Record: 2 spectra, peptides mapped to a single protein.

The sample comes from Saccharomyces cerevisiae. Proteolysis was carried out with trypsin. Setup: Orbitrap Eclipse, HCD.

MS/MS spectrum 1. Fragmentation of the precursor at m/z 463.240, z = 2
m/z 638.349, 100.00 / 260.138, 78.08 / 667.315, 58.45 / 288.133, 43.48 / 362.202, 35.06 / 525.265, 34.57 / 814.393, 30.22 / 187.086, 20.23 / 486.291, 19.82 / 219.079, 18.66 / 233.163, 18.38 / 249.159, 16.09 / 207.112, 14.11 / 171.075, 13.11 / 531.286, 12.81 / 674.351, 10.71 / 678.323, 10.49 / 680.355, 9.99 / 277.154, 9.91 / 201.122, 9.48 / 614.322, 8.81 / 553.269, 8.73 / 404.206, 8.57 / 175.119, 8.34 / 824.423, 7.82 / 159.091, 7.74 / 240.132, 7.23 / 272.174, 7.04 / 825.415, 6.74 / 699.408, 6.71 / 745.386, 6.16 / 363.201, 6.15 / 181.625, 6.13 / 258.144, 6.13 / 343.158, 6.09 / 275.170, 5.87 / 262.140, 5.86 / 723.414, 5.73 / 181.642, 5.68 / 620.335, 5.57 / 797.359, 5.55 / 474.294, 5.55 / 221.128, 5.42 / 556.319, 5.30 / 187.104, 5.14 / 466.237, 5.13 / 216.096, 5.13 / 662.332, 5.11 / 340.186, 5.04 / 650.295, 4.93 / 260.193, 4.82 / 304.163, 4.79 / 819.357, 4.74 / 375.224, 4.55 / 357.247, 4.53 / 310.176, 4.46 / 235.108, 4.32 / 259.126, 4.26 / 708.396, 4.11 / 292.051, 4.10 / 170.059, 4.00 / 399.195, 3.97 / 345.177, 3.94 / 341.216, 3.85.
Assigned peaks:
y2 +QK: 275.17
y3 +S: 362.20
y4 +Y: 525.27
y5 +L: 638.35
y6 +W: 824.42
b2 +TW: 288.13
y2-17: 258.14
y3-17: 345.18
y5-18: 620.34
y6-17(2+): 404.21
a2: 260.14
int(SQ): 216.10
int(LY-28): 249.16
int(LY): 277.15
imm W: 159.09
Best candidate: TWLYSQK - 99%

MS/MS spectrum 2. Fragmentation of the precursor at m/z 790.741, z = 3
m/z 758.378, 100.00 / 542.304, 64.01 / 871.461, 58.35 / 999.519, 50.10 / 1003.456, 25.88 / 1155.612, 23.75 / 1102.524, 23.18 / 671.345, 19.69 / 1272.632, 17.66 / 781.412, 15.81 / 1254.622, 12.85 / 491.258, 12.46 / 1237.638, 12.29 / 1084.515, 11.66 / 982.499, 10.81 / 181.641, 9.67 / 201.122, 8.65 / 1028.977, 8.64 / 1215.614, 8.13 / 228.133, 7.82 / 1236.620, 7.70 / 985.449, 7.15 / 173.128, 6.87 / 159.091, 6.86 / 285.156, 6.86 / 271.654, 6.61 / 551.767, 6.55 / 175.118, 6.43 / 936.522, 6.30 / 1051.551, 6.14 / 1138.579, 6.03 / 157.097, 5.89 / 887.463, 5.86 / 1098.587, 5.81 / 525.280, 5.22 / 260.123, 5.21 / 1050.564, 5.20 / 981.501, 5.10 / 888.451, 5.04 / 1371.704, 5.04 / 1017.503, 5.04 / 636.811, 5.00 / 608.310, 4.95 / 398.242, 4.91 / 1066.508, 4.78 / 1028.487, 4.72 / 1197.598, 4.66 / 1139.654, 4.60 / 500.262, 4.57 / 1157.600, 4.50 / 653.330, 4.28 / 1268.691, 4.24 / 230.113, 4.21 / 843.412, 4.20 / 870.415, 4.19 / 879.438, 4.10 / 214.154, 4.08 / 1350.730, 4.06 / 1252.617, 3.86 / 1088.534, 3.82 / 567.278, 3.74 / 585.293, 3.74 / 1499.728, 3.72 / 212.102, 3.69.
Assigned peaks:
y1 +R: 175.12
y5: 542.30
y5(2+): 271.65
y6 +E: 671.35
y7 +S: 758.38
y8 +I: 871.46
y9 +Q: 999.52
y9(2+): 500.26
y10 +V: 1098.59
y11 +G: 1155.61
y12 +L: 1268.69
b3 +TGT: 260.12
b10: 1003.46
b11 +V: 1102.52
b12 +L: 1215.61
b13 +G: 1272.63
b14 +V: 1371.70
y5-17: 525.28
y6-18: 653.33
y9-18: 981.50
y9-17: 982.50
y9-18(2+): 491.26
y11-17: 1138.58
y13-17: 1350.73
b6-18: 585.29
b9-18: 870.42
b10-18: 985.45
b11-18: 1084.52
b12-18: 1197.60
b13-18: 1254.62
int(GV): 157.10
int(IS-28): 173.13
int(IS): 201.12
int(PN): 212.10
int(VQ): 228.13
int(GVQ): 285.16
int(LGVQ): 398.24
Best candidate: TGTLTEDGLDVLGVQISEPNGVR - 99%

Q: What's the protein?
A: Vacuolar cation-transporting ATPase YPK9 (YPK9, Q12697).

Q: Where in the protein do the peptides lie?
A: TGTLTEDGLDVLGVQISEPNGVR (783-805), TWLYSQK (1003-1009).

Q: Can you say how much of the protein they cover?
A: The sequence coverage is 30 of 1472 residues, equal to 2%.